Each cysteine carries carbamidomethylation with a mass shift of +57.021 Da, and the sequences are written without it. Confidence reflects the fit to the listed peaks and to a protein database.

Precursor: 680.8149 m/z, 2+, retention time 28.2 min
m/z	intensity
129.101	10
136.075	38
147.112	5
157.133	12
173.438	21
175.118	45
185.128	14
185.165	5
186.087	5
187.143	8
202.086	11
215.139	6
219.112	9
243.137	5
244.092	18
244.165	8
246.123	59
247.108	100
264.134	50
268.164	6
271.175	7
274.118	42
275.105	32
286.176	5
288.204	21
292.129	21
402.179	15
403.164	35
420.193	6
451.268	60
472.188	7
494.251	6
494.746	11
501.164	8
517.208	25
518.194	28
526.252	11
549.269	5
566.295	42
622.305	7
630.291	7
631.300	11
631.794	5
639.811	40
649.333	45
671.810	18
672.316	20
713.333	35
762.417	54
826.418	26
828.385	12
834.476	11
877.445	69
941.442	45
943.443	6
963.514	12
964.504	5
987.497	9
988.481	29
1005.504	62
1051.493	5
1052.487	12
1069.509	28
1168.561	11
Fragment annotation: 175.118 y1 +R, 288.204 y2 +I, 451.268 y3 +Y, 566.295 y4 +D, 713.333 y5 +M(+15.99), 826.418 y6 +L, 941.442 y7 +D, 1069.509 y8 +Q, 292.129 b2 +QY, 420.193 b3 +Q, 271.175 y2-NH3, 549.269 y4-NH3, 649.333 y5-CH4SO, 762.417 y6-CH4SO, 877.445 y7-CH4SO, 1005.504 y8-CH4SO, 1051.493 y8-H2O, 1052.487 y8-NH3, 526.252 y8-H2O^2, 1168.561 y9-CH4SO, 274.118 b2-H2O, 275.105 b2-NH3, 402.179 b3-H2O, 403.164 b3-NH3, 517.208 b4-H2O, 518.194 b4-NH3, 630.291 b5-H2O, 264.134 a2, 671.810 precursor-H2O^2, 244.092 internal-QD, 136.075 imm Y, 672.316 precursor-H2O^2 iso1
Putative IDs:
1) QYQDLM(+15.99)DYIR - very high
Formula: C59H89N15O20S
Theoretical neutral mass: 1359.6129 Da
Error: +1.7 ppm
Explained intensity: 67%
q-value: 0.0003
From protein: Glucose-1-phosphate adenylyltransferase, GlgD subunit (glgD, D5RDM0)
Organism: Fusobacterium nucleatum
Precursor neutral mass: 1359.615 Da
Order taken from the database: Q1-Y2

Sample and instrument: Taxonomy: Fusobacterium nucleatum subsp. nucleatum ATCC 23726. Sample conditions: strain: ATCC 23726. Proteolysis: trypsin. Spectra were recorded on Orbitrap Fusion using HCD fragmentation.